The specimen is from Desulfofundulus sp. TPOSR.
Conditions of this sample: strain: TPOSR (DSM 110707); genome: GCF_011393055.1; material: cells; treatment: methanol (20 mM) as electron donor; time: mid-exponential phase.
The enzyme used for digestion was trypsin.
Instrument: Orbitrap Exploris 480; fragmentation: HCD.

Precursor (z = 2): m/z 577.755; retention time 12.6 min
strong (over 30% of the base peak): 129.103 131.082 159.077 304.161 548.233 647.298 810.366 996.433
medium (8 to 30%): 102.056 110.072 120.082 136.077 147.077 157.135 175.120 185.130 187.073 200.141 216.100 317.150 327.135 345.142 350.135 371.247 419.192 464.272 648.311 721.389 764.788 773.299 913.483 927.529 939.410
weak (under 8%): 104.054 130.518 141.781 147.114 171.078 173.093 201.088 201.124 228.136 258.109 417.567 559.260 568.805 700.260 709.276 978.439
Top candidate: SAGEYVEDER - 0.99
Chemical formula: C47H71N13O21 | Intensity explained: 63% | Bonds covered: 8 of 9 | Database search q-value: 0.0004 | Neutral mass: 1153.495 Da | Cleavage: one end was not made by the enzyme
Ion assignments:
175.120 y1
304.161 y2
419.192 y3
548.233 y4
647.298 y5
810.366 y6
939.410 y7
996.433 y8
159.077 b2
216.100 b3
345.142 b4
327.135 b4-H2O
131.082 a2
187.073 internal GE
258.109 internal AGE
350.135 internal GEY
102.056 E immonium
136.077 Y immonium